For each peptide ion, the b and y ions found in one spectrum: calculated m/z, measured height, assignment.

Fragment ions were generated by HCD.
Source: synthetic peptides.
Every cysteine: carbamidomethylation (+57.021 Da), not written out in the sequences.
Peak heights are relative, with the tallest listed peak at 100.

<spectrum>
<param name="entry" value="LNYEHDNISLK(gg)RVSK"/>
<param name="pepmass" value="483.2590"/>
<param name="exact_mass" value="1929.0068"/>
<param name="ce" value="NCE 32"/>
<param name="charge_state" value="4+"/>
<mz>147.113 228.134 234.145 333.213 366.230 422.772 466.288 470.932 489.314 513.946 522.830 566.297 568.301 579.851 595.308 606.315 637.365 705.894 731.452 770.416 772.326 844.536 848.942 851.947 886.369 931.568 1044.652 1158.695 1273.722</mz>
<rel_int>16 25 24 6 7 14 40 44 19 5 9 5 41 15 29 46 40 100 30 46 7 23 3 10 7 46 4 9 9</rel_int>
<ann>"y1" "b2" "y2" "y3" "y5++" "y6++" "y7++" "y11+++" "y4" "y12+++" "y8++" "b13+++" "y13+++" "y9++" "b14+++" "y14+++" "y10++" "y11++" "y5" "y12++" "b6" "y6" "b13++" "y13++" "b7" "y7" "y8" "y9" "y10"</ann>
</spectrum>

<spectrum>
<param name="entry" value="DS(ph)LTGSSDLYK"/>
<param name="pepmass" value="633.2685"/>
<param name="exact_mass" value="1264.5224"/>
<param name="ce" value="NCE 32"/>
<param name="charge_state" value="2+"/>
<mz>147.113 283.033 310.176 423.260 435.714 538.287 625.319 712.351 769.373 870.420 983.504</mz>
<rel_int>26 4 18 9 1 4 8 14 71 100 5</rel_int>
<ann>"y1" "b2" "y2" "y3" "y8++" "y4" "y5" "y6" "y7" "y8" "y9"</ann>
</spectrum>

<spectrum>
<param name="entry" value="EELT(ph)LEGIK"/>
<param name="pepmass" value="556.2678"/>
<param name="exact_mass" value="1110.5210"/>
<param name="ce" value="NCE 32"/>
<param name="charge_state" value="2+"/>
<mz>147.113 259.092 260.197 317.218 427.225 446.261 559.345 740.359 853.443 982.486</mz>
<rel_int>79 50 14 88 11 100 71 16 16 3</rel_int>
<ann>"y1" "b2" "y2" "y3" "y7++" "y4" "y5" "y6" "y7" "y8"</ann>
</spectrum>